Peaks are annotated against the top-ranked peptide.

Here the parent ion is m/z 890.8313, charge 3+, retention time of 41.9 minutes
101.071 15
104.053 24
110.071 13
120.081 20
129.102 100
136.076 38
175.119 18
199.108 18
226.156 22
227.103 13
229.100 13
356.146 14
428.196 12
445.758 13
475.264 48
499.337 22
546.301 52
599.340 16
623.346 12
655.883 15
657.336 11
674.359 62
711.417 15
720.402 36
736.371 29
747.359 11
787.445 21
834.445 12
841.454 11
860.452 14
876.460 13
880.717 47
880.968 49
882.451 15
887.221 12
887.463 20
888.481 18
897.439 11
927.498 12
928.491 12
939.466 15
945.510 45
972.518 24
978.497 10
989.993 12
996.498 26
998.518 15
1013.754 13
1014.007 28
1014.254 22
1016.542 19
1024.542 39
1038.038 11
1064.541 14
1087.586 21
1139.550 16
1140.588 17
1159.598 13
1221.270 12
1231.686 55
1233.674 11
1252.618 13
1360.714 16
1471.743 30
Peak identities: 1231.686 y(11); 720.402 b(12)++; 972.518 b(8); 104.053 M immonium; 120.081 F immonium; 175.119 y(1); 599.340 b(10)++; 1360.714 y(12); 655.883 b(11)++; 356.146 b(3)-NH3; 445.758 y(8)++; 834.445 b(14)++; 623.346 y(5); 841.454 b(7)-NH3
First choice: KEDMLKLNPKLEPMLPGLSTLFR
Confidence: 90%
PTMs: none
Share of listed intensity explained: 20%
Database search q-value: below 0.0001
Protein: Uncharacterized protein (Amuc_0364, B2UMZ7)
Taxon: Akkermansia muciniphila
Likely co-fragmented peptide: LGMHLAGTSQPEESISYFDEILDPSEPDPVRK, 4+, precursor 890.18. Ions: 499.337 y(4); 711.417 y(6); 996.498 b(10); 1024.542 y(9)

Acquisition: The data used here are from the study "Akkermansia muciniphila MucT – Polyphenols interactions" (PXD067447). This one is from Akkermansia muciniphila ATCC BAA-835. Conditions of this sample: strain: MucT (ATCC BAA-835); material: cells; medium: basal medium; treatment: vehicle control; time: 12 h. Proteins were cut into peptides with trypsin. Instrument: Orbitrap Exploris 480, HCD.